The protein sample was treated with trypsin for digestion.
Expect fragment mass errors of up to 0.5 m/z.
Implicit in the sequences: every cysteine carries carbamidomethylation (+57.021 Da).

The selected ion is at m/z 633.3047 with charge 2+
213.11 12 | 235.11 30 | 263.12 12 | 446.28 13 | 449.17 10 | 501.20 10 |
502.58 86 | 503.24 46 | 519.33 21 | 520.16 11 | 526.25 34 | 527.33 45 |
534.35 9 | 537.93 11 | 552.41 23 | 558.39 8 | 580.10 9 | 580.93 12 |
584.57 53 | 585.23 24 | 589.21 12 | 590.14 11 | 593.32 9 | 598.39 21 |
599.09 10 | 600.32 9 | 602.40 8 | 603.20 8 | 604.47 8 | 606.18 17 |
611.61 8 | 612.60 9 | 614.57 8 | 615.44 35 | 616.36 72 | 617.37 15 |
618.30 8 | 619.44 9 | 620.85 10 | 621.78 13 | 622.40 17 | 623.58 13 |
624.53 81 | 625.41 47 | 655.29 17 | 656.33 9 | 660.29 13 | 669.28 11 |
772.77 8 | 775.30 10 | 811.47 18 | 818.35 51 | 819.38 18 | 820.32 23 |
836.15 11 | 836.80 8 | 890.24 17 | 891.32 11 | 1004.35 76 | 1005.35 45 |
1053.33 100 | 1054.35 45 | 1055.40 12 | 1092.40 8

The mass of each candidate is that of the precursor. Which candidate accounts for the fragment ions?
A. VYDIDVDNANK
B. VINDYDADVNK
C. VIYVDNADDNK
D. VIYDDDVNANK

Answer D: VIYDDDVNANK. Matching the b and y ions to the spectrum gives 8 for A, 4 for B, 7 for C and 10 for D.

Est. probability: 99%
Fragment ions: {"b2": 213.11, "y4": 446.28, "y9^2": 527.33, "b5": 606.18, "p-H2O^2": 624.53, "y6": 660.29, "y7": 775.30, "b7": 820.32, "y8": 890.24, "y8 13C": 891.32, "y9": 1053.33, "y9 13C": 1054.35}